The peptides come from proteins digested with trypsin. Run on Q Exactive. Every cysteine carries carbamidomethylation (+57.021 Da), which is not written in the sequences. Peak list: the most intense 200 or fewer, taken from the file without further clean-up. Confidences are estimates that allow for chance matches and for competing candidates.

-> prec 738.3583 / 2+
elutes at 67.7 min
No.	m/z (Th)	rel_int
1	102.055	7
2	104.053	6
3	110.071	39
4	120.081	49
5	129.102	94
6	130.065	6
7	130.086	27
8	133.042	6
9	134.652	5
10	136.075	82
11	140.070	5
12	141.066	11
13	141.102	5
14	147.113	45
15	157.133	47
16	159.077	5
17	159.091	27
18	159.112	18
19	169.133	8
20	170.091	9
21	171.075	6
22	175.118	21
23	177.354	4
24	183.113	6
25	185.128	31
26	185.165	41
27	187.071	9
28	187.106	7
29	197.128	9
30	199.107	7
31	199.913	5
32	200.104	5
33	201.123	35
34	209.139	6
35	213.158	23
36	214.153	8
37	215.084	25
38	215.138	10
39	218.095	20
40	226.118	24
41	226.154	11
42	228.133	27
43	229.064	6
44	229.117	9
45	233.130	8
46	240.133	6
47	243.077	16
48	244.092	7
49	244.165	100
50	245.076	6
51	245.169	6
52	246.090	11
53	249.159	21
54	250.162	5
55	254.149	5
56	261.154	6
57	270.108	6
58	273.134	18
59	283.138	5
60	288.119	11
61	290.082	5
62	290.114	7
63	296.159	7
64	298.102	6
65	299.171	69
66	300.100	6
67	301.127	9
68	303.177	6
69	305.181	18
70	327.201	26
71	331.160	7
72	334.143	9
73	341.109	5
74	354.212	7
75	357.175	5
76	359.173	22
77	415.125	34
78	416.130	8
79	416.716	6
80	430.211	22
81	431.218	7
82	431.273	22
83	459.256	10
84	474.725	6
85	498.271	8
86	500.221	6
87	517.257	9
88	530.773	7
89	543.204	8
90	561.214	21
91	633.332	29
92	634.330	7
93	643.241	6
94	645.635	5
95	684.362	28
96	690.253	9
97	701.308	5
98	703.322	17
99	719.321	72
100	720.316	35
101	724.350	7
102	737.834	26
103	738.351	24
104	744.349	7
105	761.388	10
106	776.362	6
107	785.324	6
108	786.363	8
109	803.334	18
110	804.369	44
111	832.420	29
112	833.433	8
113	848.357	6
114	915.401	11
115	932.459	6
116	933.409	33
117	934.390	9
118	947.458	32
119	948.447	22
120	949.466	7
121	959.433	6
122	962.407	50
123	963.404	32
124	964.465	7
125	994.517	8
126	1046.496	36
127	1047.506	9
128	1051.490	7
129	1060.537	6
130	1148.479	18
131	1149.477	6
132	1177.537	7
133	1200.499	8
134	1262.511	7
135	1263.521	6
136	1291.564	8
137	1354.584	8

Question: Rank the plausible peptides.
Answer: AINMLETGETGDPK (confidence 99%)

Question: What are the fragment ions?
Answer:
y(1) 147.11
y(2) 244.17
y(5) 517.26
y(7) 703.32
y(8) 804.37
y(9) 933.41
y(10) 1046.50
y(11) 1177.54
b(2) 185.13
b(3) 299.17
b(4) 430.21
y(1)-H2O 129.10
y(1)-NH3 130.09
y(2)-H2O 226.15
y(8)-H2O 786.36
y(9)-H2O 915.40
a(2) 157.13
precursor^2+ 738.35
GDP internal 270.11
ETG internal 288.12
INM internal 359.17
imm E 102.06
imm M 104.05
y(2) iso1 245.17
b(4) iso1 431.22
y(10) iso1 1047.51

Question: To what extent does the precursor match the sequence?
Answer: The deviation from the calculated m/z of 738.3560 is +3.2 ppm.

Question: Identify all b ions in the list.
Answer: b2, b3 and b4.